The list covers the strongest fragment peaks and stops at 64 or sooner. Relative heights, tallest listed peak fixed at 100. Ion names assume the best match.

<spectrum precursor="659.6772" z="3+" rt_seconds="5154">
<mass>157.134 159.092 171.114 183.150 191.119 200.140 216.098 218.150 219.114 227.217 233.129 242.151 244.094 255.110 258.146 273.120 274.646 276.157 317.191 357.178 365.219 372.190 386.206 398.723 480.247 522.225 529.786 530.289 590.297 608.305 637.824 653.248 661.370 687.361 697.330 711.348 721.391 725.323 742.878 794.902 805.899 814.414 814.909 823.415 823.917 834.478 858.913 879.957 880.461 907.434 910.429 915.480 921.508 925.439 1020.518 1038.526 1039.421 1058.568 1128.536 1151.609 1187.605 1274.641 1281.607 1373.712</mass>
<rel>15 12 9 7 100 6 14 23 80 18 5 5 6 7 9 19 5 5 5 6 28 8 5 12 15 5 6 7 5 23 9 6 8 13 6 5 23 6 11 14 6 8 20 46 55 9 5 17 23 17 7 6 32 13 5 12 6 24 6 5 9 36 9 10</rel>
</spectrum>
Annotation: y2 +AK at 218.150, y3 +F at 365.219, y4 +D at 480.247, y5 +Q at 608.305, y6 +I at 721.391, y7 +I at 834.478, y8 +S at 921.508, y9 +H at 1058.568, y9^2 at 529.786, y10 +E at 1187.605, y11 +S at 1274.641, y11^2 at 637.824, y12 +V at 1373.712, y12^2 at 687.361, y14^2 +SQ at 794.902, y15^2 +G at 823.415, y16^2 +I at 879.957, y17^2 +A at 915.480, b2 +FA at 219.114, y2-H2O at 200.140, y5-H2O at 590.297, y13-NH3^2 at 742.878, y15-H2O^2 at 814.414, y15-NH3^2 at 814.909, a2 at 191.119, internal IG at 171.114, internal SQ at 216.098, internal IQ at 242.151, internal QD at 244.094, internal GSQ-H2O at 255.110, internal IGS at 258.146, internal GSQ at 273.120, internal IQD at 357.178, internal GSQV at 372.190, internal IGSQ at 386.206, y9^2 iso1 at 530.289, y15^2 iso1 at 823.917, y16^2 iso1 at 880.461
Assignment: FAIGSQVSEHSIIQDFAK (confidence 0.99)
Elemental formula: C89H137N23O28
Theoretical neutral mass: 1976.0003 Da
Intensity explained: 78%
Backbone bonds with an ion: 15 of 17
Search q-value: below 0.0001
Stretches of unproven order: S5-Q6, A17-K18

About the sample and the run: The sample under study is from Danio rerio. The digest was prepared with trypsin. Precursors were fragmented using HCD.